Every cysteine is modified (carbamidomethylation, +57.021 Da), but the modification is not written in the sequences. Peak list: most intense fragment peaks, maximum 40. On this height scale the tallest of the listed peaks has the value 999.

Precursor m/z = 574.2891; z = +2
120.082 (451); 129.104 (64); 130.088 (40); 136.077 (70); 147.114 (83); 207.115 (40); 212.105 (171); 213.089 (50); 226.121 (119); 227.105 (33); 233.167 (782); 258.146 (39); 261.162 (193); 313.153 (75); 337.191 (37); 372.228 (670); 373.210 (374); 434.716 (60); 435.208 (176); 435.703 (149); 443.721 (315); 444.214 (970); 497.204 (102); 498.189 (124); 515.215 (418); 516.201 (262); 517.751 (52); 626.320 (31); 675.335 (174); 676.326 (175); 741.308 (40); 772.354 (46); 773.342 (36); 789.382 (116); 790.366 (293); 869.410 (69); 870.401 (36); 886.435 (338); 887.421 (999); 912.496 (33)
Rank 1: LFPN(+0.98)TSDPQK
P(correct): 75%
Also possible: LFPNTSDPQ(+0.98)K (prob. 20%)
Protein match: Mucin-15 (MUC15, Q8N387)
Protein's organism: Homo sapiens
Observed mass: 1146.564 Da
Assignments, taking the likeliest candidate: imm F 120.082 | y1-H2O 129.104 | y1-NH3 130.088 | y1 147.114 | int(PN(+0.98)) 213.089 | int(PQ) 226.121 | a2 233.167 | y2-NH3 258.146 | b2 261.162 | y3 372.228 | y8-H2O^2 435.208 | y8-NH3^2 435.703 | y8^2 444.214 | int(PN(+0.98)TSD) 516.201 | y9^2 517.751 | y6 675.335 | y7-H2O 772.354 | y7-NH3 773.342 | y7 790.366 | y8-H2O 869.410 | y8-NH3 870.401 | y8 887.421

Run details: Sample organism: Homo sapiens. The peptides come from proteins digested with trypsin. Fragmentation was carried out by HCD.